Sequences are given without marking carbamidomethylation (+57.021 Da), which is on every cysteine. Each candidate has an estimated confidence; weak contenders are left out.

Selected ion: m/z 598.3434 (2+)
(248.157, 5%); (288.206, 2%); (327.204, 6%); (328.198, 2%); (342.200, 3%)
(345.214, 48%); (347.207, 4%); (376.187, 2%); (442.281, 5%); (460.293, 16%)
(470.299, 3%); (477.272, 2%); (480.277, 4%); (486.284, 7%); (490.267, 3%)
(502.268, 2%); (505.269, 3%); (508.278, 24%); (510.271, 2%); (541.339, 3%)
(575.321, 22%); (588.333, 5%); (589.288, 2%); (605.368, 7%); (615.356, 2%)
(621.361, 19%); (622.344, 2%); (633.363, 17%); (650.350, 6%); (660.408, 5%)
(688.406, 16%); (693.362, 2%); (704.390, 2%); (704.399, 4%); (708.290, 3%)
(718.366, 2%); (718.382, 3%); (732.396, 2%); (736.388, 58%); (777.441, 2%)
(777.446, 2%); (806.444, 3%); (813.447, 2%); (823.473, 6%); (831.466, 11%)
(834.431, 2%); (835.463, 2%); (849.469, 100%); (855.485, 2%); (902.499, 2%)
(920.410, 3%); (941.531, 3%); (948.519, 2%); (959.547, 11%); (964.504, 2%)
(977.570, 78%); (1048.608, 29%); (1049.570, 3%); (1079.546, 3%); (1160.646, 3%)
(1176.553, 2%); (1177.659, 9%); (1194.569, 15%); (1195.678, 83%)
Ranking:
1) FAKLDIYPTK (firm, 99%)
Mods: none
Calculated monoisotopic mass: 1194.6649 Da
Mass error: +6.2 ppm
Cleavages seen: 9 of 9
Observed mass: 1194.672 Da
Annotated peaks:
849.469  y7
1195.678  precursor
977.570  y8
736.388  y6
345.214  y3
1048.608  y9
508.278  y4
575.321  b5
621.361  y5
460.293  b4
688.406  b6
959.547  y8-H2O
831.466  y7-H2O
327.204  y3-H2O
660.408  a6
442.281  b4-H2O
248.157  y2
347.207  b3
480.277  y8-H2O++
490.267  y4-H2O
470.299  internal-KLDI
505.269  internal-LDIY
1049.570  b9
718.382  y6-H2O
948.519  b8

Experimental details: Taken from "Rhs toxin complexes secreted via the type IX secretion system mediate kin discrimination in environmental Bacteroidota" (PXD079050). Sample: Chryseobacterium nematophagum. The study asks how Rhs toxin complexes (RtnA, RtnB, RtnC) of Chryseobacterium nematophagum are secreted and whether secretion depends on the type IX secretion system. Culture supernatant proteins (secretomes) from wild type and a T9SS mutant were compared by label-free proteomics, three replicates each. Sample details: material: culture supernatant (secreted proteins); genotype: wild type; time: overnight culture; extract: TCA precipitation. The proteins had been digested by trypsin. The instrument was timsTOF HT.